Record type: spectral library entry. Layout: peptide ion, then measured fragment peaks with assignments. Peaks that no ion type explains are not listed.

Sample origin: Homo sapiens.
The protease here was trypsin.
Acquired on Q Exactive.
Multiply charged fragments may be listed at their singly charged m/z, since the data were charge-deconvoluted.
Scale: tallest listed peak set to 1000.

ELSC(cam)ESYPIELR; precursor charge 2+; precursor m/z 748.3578
175.119  234 y1
215.138  541 a2
225.124  116 b2-H2O
243.133  218 b2
288.203  218 y2
312.155  108 b3-H2O
359.102  112 int. SC(cam)E-H2O
377.112  221 int. SC(cam)E
627.382  1000 y5
790.445  294 y6
877.478  615 y7
1006.518  442 y8
1166.550  114 y9
1253.581  394 y10
How sure: 99%

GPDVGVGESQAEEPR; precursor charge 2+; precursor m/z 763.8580
127.087  255 a2
155.081  277 b2
175.119  94 y1
242.113  45 a3
252.098  41 b3-H2O
270.108  1000 b3
272.171  482 y2
312.156  53 int. PDV
341.182  423 a4
369.175  195 b4
398.206  49 a5
408.188  134 b5-H2O
426.197  135 b5
507.255  40 b6-H2O
601.292  47 y5
816.382  201 y7
945.424  58 y8
1002.450  942 y9
1101.511  264 y10
1158.537  922 y11
How sure: 99%

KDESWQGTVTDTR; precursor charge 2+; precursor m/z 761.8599
159.092  35 Imm-W
175.119  47 y1
226.118  53 b2-H2O
244.130  49 b2
276.166  1000 y2
355.161  43 b3-H2O
492.242  35 y4
749.380  310 y7
753.347  71 prec-NH3++
877.430  192 y8
1063.504  110 y9
1150.543  166 y10
1247.544  185 b11
1279.585  55 y11
1394.610  153 y12
How sure: 99%

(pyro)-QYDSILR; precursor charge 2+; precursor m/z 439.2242
84.045  253 a1
86.097  1000 Imm-L/I
88.040  224 Imm-D
101.071  92 Imm-Q
136.076  455 Imm-Y
173.128  36 int. SI-CO
175.071  140 int. DS-CO
175.119  711 y1
185.055  28 int. DS-H2O
201.124  24 int. SI
203.065  42 int. DS
227.174  23 int. IL
247.107  938 a2
271.177  88 y2-NH3
275.101  253 b2
288.202  648 y2
316.149  23 int. DSI
390.131  103 b3
401.286  250 y3
459.149  34 b4-H2O
488.317  449 y4
585.332  46 y5-H2O
603.346  345 y5
How sure: 98%

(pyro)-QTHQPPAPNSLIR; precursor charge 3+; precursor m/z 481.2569
101.071  88 Imm-Q
110.071  171 Imm-H
112.087  40 Imm-R-NH3
175.119  397 y1
213.088  46 b2
266.151  44 int. PPA
288.203  80 y2
350.145  164 b3
350.210  205 y6++
367.170  143 int. THQ
401.287  57 y3
450.209  56 a4
478.203  1000 b4
488.320  270 y4
547.262  229 a5
575.255  507 b5
585.337  85 y5-NH3
602.366  346 y5
682.394  246 y6-NH3
699.412  774 y6
How sure: 99%